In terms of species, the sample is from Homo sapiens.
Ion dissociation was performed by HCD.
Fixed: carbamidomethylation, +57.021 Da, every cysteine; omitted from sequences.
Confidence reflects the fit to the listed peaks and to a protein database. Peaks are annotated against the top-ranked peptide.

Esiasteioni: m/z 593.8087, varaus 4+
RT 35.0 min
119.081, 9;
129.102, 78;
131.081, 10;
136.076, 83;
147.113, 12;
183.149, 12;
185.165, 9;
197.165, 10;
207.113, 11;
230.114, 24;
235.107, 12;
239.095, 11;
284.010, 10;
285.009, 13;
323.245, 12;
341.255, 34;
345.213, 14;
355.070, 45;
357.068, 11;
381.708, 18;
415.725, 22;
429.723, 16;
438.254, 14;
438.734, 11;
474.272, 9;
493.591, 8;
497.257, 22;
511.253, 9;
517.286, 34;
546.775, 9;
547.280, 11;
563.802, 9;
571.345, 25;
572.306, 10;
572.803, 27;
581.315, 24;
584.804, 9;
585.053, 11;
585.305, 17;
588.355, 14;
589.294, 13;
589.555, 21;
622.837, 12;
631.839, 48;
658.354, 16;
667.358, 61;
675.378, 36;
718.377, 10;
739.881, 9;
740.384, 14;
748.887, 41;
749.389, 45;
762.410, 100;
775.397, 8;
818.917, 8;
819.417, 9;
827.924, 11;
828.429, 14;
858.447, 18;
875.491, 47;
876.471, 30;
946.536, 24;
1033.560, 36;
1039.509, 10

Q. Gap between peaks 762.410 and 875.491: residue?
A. Delta = 113.081; match: leucine or isoleucine (L/I) (residue mass 113.084).

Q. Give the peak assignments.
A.
- 147.11: y1+
- 345.21: y3+
- 675.38: y6+
- 762.41: y7+
- 381.71: y7++
- 875.49: y8+
- 438.25: y8++
- 946.54: y9+
- 1033.56: y10+
- 517.29: y10++
- 581.32: y11++
- 631.84: y12++
- 667.36: y13++
- 748.89: y14++
- 827.92: y16++
- 341.26: b3+
- 571.35: b5+
- 718.38: b6+
- 775.40: b7+
- 438.73: b8++
- 1039.51: b9+
- 129.10: y1-H2O+
- 658.35: y6-NH3+
- 572.31: y11-H2O++
- 572.80: y11-NH3++
- 622.84: y12-H2O++
- 739.88: y14-H2O++
- 740.38: y14-NH3++
- 818.92: y16-H2O++
- 819.42: y16-NH3++
- 323.25: b3-H2O+
- 858.45: b8-H2O+
- 429.72: b8-H2O++
- 511.25: b9-H2O++
- 546.78: b10-H2O++
- 589.56: precursor-NH3++++
- 207.11: YA-CO internal
- 230.11: TQ internal
- 235.11: YA internal
- 136.08: immonium Y
- 547.28: b10-H2O++ iso1
- 749.39: y14++ iso1
- 828.43: y16++ iso1

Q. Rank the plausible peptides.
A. KLVTEM(ox)GTYATQSALSSSRPTK (confident)

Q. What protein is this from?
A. Coatomer subunit beta (COPB1, P53618), residues 513 to 534.

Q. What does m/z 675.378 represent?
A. For m/z 675.378, the assignment is y6+: the last 6 residues (SSRPTK), charge 1+.

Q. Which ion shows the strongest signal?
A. m/z 762.410 represents y7+, namely the last 7 residues (SSSRPTK), charge 1+.